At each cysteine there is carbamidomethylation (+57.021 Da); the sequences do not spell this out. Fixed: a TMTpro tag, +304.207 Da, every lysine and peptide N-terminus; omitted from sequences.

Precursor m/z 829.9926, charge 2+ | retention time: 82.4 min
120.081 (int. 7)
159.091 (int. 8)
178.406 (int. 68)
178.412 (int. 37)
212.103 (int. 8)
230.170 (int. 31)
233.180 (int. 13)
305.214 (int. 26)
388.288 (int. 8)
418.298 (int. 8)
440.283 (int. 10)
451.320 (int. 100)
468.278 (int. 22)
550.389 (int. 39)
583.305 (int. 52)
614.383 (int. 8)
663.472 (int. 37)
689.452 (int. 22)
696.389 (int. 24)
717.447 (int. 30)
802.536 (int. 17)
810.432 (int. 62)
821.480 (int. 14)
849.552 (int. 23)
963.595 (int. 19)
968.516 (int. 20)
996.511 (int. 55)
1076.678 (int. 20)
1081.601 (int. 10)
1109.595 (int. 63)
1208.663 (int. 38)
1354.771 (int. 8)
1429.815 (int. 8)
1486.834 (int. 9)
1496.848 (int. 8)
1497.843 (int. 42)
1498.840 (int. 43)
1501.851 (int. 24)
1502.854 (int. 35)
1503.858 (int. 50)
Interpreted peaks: 451.320 is y1+, 550.389 is y2+, 663.472 is y3+, 849.552 is y4+, 963.595 is y5+, 1076.678 is y6+, 468.278 is b1+, 583.305 is b2+, 696.389 is b3+, 810.432 is b4+, 996.511 is b5+, 1109.595 is b6+, 1208.663 is b7+, 440.283 is a1+, 968.516 is a5+, 1081.601 is a6+, 821.480 is precursor-NH3++, 159.091 is immonium W, 305.214 is intact tag
Ranking:
1) YDLNWLVK (0.99)
Elemental formula: C67[13C]14H125N13[15N]4O19
Calculated monoisotopic mass: 1657.9689 Da
Intensity explained: 57%
Cleavages seen: 7 of 7
Taxon: Homo sapiens
Observed mass: 1657.971 Da

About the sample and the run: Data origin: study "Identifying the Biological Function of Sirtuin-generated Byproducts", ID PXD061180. The sample comes from Homo sapiens. Sample details: strain: HCT116; material: cell lysate; extract: soluble fraction after 48-58 °C heat gradient; multiplexed treatments: water control, O-acetyl-ADP-ribose, ADP-ribose, nicotinamide, NAD, AMP (1 mM each). The sample was digested using trypsin. Run on Orbitrap Fusion Lumos, fragmented with HCD.